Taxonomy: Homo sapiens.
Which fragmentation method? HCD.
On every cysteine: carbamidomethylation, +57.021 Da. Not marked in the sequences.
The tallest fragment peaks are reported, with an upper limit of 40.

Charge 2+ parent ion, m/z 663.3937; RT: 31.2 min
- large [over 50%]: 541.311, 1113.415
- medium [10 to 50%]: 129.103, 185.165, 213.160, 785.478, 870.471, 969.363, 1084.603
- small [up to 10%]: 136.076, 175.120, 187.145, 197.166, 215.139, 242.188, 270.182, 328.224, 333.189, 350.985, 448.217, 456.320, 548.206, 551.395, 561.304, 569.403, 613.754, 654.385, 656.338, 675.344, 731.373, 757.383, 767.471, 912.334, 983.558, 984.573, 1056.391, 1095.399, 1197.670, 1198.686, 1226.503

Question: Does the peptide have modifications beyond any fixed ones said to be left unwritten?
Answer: Nope.

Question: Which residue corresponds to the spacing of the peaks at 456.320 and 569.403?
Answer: The peaks are 113.083 apart, matching leucine or isoleucine (L/I) with residue mass 113.084.

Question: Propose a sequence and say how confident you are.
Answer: KLTLLTDPPTAR - 99%

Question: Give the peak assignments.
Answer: 175.120 (y1), 187.145 (int(LT-CO)), 215.139 (int(LT)), 242.188 (b2), 328.224 (int(LTL)), 456.320 (b4), 541.311 (y5), 551.395 (b5-H2O), 569.403 (b5), 654.385 (parent-H2O 2+), 656.338 (y6), 757.383 (y7), 767.471 (b7-H2O), 785.478 (b7), 870.471 (y8), 983.558 (y9), 1084.603 (y10)

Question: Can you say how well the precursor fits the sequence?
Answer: The calculated m/z is 663.3930, so the error is +1.1 ppm.

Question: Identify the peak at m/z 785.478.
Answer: The peak at m/z 785.478 belongs to b7, i.e. the first 7 residues (KLTLLTD), charge 1+.

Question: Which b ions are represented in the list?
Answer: b2, b4, b5 and b7.

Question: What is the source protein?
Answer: Vacuolar protein sorting-associated protein 11 homolog (VPS11, Q9H270), residues 909 to 920.